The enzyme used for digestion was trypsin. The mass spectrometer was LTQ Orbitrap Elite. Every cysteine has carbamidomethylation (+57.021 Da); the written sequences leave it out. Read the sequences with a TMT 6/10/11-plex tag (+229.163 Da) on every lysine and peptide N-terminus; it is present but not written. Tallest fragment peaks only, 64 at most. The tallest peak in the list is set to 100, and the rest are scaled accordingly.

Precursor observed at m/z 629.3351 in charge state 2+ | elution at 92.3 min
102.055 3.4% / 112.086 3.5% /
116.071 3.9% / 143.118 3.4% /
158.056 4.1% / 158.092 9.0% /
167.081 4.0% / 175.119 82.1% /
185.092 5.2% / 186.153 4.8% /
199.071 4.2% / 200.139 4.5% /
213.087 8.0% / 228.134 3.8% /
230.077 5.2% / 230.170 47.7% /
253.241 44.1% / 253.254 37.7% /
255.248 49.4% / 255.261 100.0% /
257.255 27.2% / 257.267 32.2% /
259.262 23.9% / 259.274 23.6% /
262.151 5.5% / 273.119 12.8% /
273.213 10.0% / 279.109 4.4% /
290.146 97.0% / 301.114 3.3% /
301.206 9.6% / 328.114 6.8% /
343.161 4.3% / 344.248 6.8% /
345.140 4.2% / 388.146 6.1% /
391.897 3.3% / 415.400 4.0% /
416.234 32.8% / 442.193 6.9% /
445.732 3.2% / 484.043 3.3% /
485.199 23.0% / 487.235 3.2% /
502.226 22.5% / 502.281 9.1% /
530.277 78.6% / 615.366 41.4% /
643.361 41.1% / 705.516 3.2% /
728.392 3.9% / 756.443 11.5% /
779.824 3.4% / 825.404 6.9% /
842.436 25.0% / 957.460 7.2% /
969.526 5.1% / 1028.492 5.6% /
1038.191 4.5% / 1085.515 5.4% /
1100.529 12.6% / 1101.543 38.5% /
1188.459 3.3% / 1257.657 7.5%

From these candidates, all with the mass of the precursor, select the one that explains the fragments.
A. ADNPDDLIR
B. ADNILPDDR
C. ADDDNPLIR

(B)
Count of matched b and y ions: 7 for A, 11 for B and 5 for C.

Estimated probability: 0.99
Annotated peaks: {"R-NH3 immonium": 112.086, "y1-NH3": 158.092, "y1": 175.119, "int PD-CO": 185.092, "int NI-CO": 200.139, "int PD": 213.087, "int NI": 228.134, "int DN": 230.077, "tag ion": 230.170, "y2-NH3": 273.119, "a1": 273.213, "y2": 290.146, "b1": 301.206, "int PDD": 328.114, "int DNI": 343.161, "y3-NH3": 388.146, "b2": 416.234, "y4-NH3": 485.199, "y4": 502.226, "a3": 502.281, "b3": 530.277, "a4": 615.366, "b4": 643.361, "y6": 728.392, "b5": 756.443, "y7-NH3": 825.404, "y7": 842.436, "y8": 957.460, "p": 1257.657}